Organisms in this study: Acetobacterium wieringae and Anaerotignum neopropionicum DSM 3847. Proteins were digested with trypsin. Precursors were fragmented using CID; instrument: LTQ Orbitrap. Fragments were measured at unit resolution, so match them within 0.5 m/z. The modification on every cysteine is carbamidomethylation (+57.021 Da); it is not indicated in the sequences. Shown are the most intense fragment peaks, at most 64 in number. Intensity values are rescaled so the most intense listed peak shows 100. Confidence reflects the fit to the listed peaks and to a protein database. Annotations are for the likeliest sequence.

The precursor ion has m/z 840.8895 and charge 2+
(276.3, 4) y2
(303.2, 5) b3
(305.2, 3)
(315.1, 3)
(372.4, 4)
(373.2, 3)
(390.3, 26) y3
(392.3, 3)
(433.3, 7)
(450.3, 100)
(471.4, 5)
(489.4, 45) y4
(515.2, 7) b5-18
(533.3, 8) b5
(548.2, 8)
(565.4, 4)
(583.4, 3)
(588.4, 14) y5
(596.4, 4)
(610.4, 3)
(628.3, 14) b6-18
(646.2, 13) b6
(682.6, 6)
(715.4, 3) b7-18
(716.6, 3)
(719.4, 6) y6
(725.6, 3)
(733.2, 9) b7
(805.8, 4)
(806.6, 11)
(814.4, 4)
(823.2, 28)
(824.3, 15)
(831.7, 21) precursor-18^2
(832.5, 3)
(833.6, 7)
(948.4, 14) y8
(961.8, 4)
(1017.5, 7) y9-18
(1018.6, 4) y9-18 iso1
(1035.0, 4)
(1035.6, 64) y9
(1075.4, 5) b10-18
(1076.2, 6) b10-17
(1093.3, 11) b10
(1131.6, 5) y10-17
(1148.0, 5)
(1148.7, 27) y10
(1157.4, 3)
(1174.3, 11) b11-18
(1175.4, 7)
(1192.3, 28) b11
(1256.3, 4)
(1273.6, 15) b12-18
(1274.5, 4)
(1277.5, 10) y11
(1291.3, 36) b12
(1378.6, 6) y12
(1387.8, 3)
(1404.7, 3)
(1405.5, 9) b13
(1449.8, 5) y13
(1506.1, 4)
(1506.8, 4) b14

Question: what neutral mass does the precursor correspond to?
By the relation M = (m/z − 1.00728) × 2, M is 1679.764 Da.

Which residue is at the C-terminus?
Arginine (R).

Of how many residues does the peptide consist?
Its length is 15 residues.

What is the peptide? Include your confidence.
ACATEISDNMVVNTR
P(correct): 0.99

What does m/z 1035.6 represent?
The signal at m/z 1035.6 corresponds to y9, namely the last 9 residues (SDNMVVNTR), charge 1+.

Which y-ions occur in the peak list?
y2, y3, y4, y5, y6, y8, y9, y10, y11, y12 and y13.

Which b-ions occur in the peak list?
b3, b5, b6, b7, b10, b11, b12, b13 and b14.

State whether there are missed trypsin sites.
Missed sites: 0.